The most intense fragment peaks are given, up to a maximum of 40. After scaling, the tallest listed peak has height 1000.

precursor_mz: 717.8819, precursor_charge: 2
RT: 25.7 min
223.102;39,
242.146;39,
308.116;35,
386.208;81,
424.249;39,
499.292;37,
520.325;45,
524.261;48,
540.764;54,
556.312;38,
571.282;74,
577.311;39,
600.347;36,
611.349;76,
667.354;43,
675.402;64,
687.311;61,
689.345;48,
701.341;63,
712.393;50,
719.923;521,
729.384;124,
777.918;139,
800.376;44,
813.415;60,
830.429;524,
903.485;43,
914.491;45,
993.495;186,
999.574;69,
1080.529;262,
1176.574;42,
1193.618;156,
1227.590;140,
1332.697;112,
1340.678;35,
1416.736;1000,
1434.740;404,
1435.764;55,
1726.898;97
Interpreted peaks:
| m/z | ion |
|---|---|
| 830.43 | y7 |
| 1434.74 | prec |
| 1080.53 | y9 |
| 993.50 | y8 |
| 1193.62 | y10 |
| 729.38 | y6 |
| 386.21 | y3 |
| 813.42 | y7-NH3 |
| 540.76 | y9++ |
| 689.35 | b6-NH3 |
| 1176.57 | y10-NH3 |
| 242.15 | b2 |
| 424.25 | b4-H2O |
| 499.29 | y4 |
| 600.35 | y5 |
Candidate: QIISYTETLPNR
How sure: confident, 99%
PTMs: none | Molecular formula: C63H103N17O21 | Monoisotopic mass: 1433.7514 Da | Precursor error: -1.5 ppm | Explained intensity: 41% | Cleavages seen: 8 of 11 | Source protein: TRIP4/RQT4 C2HC5-type zinc finger domain-containing protein (PDIGIT_LOCUS1237, A0A9W4U4H0) | Protein's organism: Periconia digitata | Measured neutral mass: 1433.749 Da | Order not fixed by the main ion series: Q1-I2, P10-R12

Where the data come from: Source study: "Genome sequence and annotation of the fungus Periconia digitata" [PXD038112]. The sample was sourced from Periconia digitata. Experimental condition: strain: Y3 (CNCM I-4278); material: mycelium. Digestion protease: trypsin. Data were collected on timsTOF Pro.